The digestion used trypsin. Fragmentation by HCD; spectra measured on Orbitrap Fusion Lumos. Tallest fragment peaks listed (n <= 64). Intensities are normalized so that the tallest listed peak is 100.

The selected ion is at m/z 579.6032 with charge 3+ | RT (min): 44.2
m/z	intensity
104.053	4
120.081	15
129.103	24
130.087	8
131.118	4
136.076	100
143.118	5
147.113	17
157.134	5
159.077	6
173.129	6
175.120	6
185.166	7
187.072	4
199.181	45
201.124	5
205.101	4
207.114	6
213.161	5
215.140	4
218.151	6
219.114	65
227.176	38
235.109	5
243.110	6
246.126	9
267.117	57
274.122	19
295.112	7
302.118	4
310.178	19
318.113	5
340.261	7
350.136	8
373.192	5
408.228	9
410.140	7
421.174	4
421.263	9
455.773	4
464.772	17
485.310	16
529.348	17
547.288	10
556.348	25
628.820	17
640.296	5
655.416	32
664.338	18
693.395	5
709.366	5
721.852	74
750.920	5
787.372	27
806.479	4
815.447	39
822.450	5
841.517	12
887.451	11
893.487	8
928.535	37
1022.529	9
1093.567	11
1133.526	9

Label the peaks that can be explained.
147.113 y_1, 310.178 y_2, 709.366 y_5, 822.450 y_6, 893.487 y_7, 1022.529 y_8, 1093.567 y_9, 547.288 y_9^2, 628.820 y_10^2, 664.338 y_11^2, 721.852 y_12^2, 787.372 y_13^2, 295.112 b_2, 410.140 b_3, 129.103 y_1-18, 130.087 y_1-17, 267.117 a_2, 159.077 int(DA-28), 187.072 int(DA), 207.114 int(AY-28), 235.109 int(AY), 318.113 int(MDA), 350.136 int(DAY), 421.174 int(DAYA), 104.053 imm. M, 136.076 imm. Y

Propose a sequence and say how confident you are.
YMDAYAEAIRNEYK
Confidence: confident

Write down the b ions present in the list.
b2 and b3.